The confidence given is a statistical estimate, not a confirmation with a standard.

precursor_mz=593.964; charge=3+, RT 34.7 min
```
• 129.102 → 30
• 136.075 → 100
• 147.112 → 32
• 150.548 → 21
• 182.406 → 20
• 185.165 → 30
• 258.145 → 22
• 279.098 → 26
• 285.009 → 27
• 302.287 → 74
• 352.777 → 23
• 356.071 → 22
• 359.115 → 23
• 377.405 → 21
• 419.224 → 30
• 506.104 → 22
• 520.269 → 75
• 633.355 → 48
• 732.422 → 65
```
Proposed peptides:
- YDADENIGAVVITGSQK [90%]
Formula: C76H122N20O29
Theoretical neutral mass: 1778.8687 Da
Explained intensity: 60%
Cleavages seen: 6 of 16
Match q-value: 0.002
Stretches of unproven order: Y1-D2, A3-V10, G14-Q16
Annotated peaks: 129.102: y1-H2O | 136.075: Y immonium | 147.112: y1 | 258.145: y2-NH3 | 279.098: b2 | 419.224: y4 | 520.269: y5 | 633.355: y6 | 732.422: y7

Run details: Species in the dataset: Hordeum vulgare and Rhizopus arrhizus. Sample conditions: treatment: solid-state fermentation with Rhizopus oryzae; material: brewer's spent grain. The proteins were cleaved with trypsin. Run on Q Exactive HF, fragmented with HCD.